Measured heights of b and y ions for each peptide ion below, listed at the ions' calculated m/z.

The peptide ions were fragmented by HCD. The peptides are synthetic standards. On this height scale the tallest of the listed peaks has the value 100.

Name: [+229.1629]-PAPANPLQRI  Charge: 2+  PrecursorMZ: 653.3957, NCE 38
1. 132.102;1 <y1+>
2. 288.203;8 <y2+>
3. 327.223;5 <b1+>
4. 398.260;80 <b2+>
5. 416.262;5 <y3+>
6. 454.769;2 <y8++>
7. 495.313;4 <b3+>
8. 566.350;18 <b4+>
9. 587.848;21 <b9++>
10. 626.398;20 <y5+>
11. 680.393;100 <b5+>
12. 740.441;4 <y6+>
13. 777.446;6 <b6+>
14. 811.478;3 <y7+>
15. 890.530;18 <b7+>
16. 908.531;54 <y8+>
17. 979.568;14 <y9+>
18. 1018.588;7 <b8+>

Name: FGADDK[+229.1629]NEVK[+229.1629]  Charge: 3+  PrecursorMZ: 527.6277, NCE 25
1. 205.097;25 <b2+>
2. 276.134;10 <b3+>
3. 376.276;92 <y1+>
4. 391.161;12 <b4+>
5. 432.227;13 <b6++>
6. 475.344;100 <y2+>
7. 489.248;9 <b7++>
8. 506.188;7 <b5+>
9. 538.347;23 <y5++>
10. 553.769;34 <b8++>
11. 595.861;27 <y6++>
12. 603.304;13 <b9++>
13. 604.387;29 <y3+>
14. 653.374;51 <y7++>
15. 688.893;27 <y8++>
16. 717.404;42 <y9++>
17. 718.430;37 <y4+>
18. 863.446;6 <b6+>

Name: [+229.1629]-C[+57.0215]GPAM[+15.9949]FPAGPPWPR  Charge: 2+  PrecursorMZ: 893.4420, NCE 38
1. 175.119;23 <y1+>
2. 272.172;39 <y2+>
3. 390.201;100 <b1+>
4. 439.238;2 <y8++>
5. 447.222;52 <b2+>
6. 458.251;2 <y3+>
7. 544.275;6 <b3+>
8. 555.304;10 <y4+>
9. 615.312;46 <b4+>
10. 652.357;31 <y5+>
11. 709.378;20 <y6+>
12. 762.348;16 <b5+>
13. 780.415;8 <y7+>
14. 877.468;60 <y8+>
15. 909.416;15 <b6+>
16. 1024.536;28 <y9+>
17. 1077.506;4 <b8+>
18. 1134.527;9 <b9+>
19. 1396.683;3 <y13+>

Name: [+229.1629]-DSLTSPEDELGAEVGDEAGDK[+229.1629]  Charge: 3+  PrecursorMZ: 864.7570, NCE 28
1. 376.276;43 <y1+>
2. 491.303;15 <y2+>
3. 510.264;11 <y8++>
4. 545.313;13 <b3+>
5. 548.324;67 <y3+>
6. 619.361;50 <y4+>
7. 646.361;26 <b4+>
8. 733.393;51 <b5+>
9. 748.404;15 <y5+>
10. 863.431;24 <y6+>
11. 920.452;100 <y7+>
12. 959.488;15 <b7+>
13. 1019.521;26 <y8+>
14. 1074.515;11 <b8+>
15. 1148.563;13 <y9+>
16. 1203.558;34 <b9+>
17. 1316.642;17 <b10+>
18. 1373.663;12 <b11+>

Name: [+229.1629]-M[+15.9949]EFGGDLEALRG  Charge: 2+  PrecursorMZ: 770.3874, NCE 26
1. 416.262;25 <y4+>
2. 658.388;100 <y6+>
3. 732.871;25 <b11++>
4. 882.386;75 <b6+>
5. 1034.526;25 <y10+>
6. 1124.513;25 <b8+>
7. 1163.569;25 <y11+>

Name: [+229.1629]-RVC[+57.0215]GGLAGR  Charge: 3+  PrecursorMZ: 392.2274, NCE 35
1. 175.119;100 <y1+>
2. 193.639;7 <b1++>
3. 232.140;12 <y2+>
4. 303.178;29 <y3+>
5. 380.210;8 <b5++>
6. 386.271;6 <b1+>
7. 416.262;12 <y4+>
8. 436.752;18 <b6++>
9. 472.271;9 <b7++>
10. 473.283;14 <y5+>
11. 485.340;6 <b2+>
12. 500.782;12 <b8++>
13. 530.305;23 <y6+>
14. 690.335;6 <y7+>

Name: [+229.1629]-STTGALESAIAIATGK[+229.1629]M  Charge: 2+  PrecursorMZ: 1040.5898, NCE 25
1. 317.202;10 <b1+>
2. 418.250;9 <b2+>
3. 507.316;9 <y2+>
4. 519.298;21 <b3+>
5. 564.338;27 <y3+>
6. 576.319;12 <b4+>
7. 647.356;21 <b5+>
8. 665.385;37 <y4+>
9. 736.422;75 <y5+>
10. 760.440;39 <b6+>
11. 849.507;30 <y6+>
12. 889.483;49 <b7+>
13. 920.544;51 <y7+>
14. 966.064;100 <b16++>
15. 976.515;11 <b8+>
16. 1033.628;30 <y8+>
17. 1047.552;23 <b9+>
18. 1104.665;12 <y9+>
19. 1160.636;34 <b10+>
20. 1191.697;22 <y10+>
21. 1231.673;12 <b11+>
22. 1320.740;14 <y11+>
23. 1344.757;26 <b12+>

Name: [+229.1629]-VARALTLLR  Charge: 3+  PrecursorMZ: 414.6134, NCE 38
1. 175.119;100 <y1+>
2. 278.692;37 <b3++>
3. 288.203;18 <y2+>
4. 314.211;7 <b4++>
5. 329.239;31 <b1+>
6. 370.753;7 <b5++>
7. 400.276;36 <b2+>
8. 401.287;32 <y3+>
9. 421.276;50 <b6++>
10. 421.782;24 <y7++>
11. 457.301;14 <y8++>
12. 477.819;44 <b7++>
13. 502.335;63 <y4+>
14. 534.361;15 <b8++>
15. 556.377;2 <b3+>
16. 615.419;23 <y5+>
17. 686.456;28 <y6+>
18. 841.546;7 <b6+>
19. 842.557;2 <y7+>
20. 913.594;2 <y8+>
21. 954.630;4 <b7+>

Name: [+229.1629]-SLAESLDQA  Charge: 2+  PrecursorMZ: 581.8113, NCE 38
1. 218.114;10 <y2+>
2. 317.202;12 <b1+>
3. 333.140;4 <y3+>
4. 430.286;27 <b2+>
5. 501.323;43 <b3+>
6. 630.366;80 <b4+>
7. 717.398;100 <b5+>
8. 830.482;14 <b6+>
9. 945.509;35 <b7+>